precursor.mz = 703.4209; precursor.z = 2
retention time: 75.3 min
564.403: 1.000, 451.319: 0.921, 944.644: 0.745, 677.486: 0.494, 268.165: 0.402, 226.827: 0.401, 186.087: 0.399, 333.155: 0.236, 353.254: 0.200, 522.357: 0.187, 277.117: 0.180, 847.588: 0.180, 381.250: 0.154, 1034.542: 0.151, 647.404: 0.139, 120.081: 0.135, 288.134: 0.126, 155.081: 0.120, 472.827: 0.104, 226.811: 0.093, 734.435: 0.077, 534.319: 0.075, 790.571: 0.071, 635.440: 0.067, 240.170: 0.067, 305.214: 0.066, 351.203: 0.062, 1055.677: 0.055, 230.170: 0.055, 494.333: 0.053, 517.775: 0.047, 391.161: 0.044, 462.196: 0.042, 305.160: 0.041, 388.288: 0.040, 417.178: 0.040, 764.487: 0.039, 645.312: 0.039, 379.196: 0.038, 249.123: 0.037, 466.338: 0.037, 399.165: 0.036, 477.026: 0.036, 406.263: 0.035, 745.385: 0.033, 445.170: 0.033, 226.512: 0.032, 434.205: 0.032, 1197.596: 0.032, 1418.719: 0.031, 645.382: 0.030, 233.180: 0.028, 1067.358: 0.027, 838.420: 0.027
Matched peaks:
451.319 y1
564.403 y2
677.486 y3
790.571 y4
847.588 y5
944.644 y6
472.827 y6 2+
186.087 b2
333.155 b3
462.196 b4
1055.677 y7-H2O
445.170 b4-NH3
305.160 a3
434.205 a4
155.081 internal PG
249.123 internal FE-CO
268.165 internal PGL
277.117 internal FE
381.250 internal PGLI
391.161 internal NFE
494.333 internal PGLIL
120.081 imm(F)
305.214 cleaved tag
Candidates:
* ANFEPGLILK[+304.2071] 99%
Modifications: a TMTpro tag on K10; Chemical formula: C60[13C]7H109N13[15N]2O17; Calculated monoisotopic mass: 1404.8301 Da; Error: -2.1 ppm; Explained intensity: 70%; Cleavages seen: 8 of 9; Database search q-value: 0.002; From protein: Electron transfer flavoprotein-ubiquinone oxidoreductase (etf-QO, Q6MPB3); Residues: 189-198

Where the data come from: The peptides come from proteins digested with trypsin. Mass spectrometer: Orbitrap Fusion Lumos.